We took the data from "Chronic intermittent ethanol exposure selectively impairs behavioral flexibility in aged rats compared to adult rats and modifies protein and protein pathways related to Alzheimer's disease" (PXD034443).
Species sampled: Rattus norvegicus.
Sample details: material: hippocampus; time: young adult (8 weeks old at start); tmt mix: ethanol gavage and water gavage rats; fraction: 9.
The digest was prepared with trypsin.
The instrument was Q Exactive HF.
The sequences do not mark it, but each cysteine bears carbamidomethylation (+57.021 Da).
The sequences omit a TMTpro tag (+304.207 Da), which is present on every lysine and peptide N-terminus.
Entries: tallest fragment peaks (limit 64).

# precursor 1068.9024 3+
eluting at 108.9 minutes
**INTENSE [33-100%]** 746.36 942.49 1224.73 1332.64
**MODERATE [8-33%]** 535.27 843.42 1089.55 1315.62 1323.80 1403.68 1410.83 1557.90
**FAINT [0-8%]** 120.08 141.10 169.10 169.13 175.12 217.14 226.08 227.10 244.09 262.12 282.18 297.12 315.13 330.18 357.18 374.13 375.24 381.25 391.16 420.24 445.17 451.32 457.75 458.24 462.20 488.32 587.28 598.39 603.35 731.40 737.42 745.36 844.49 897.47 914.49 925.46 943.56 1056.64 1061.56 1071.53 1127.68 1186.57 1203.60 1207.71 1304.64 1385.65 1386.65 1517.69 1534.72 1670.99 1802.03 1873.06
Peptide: DDPNPVFNEAMIFSVPAIVLQDLSLR, very strong
PTMs: only the fixed ones | Molecular formula: C139[13C]7H231N33[15N]2O43S | Theoretical neutral mass: 3203.6861 Da | Precursor error: -0.2 ppm | Intensity explained: 94% | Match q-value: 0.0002
Annotated peaks:
175.12  y1
375.24  y3
488.32  y4
603.35  y5
731.40  y6
844.49  y7
943.56  y8
1056.64  y9
1127.68  y10
1224.73  y11
1323.80  y12
1410.83  y13
1557.90  y14
1670.99  y15
1802.03  y16
1873.06  y17
420.24  b1
535.27  b2
746.36  b4
843.42  b5
942.49  b6
1089.55  b7
1203.60  b8
1332.64  b9
1403.68  b10
1534.72  b11
1207.71  y11-NH3
925.46  b6-NH3
1186.57  b8-NH3
1315.62  b9-NH3
1386.65  b10-NH3
1517.69  b11-NH3
914.49  a6
1061.56  a7
1304.64  a9
141.10  int. PA-CO
169.10  int. PA
226.08  int. NE-H2O
244.09  int. NE
262.12  int. FN
282.18  int. PAI
297.12  int. NEA-H2O
315.13  int. NEA
357.18  int. LQD
381.25  int. VPAI
391.16  int. FNE
462.20  int. FNEA
587.28  int. PVFNE
120.08  Imm-F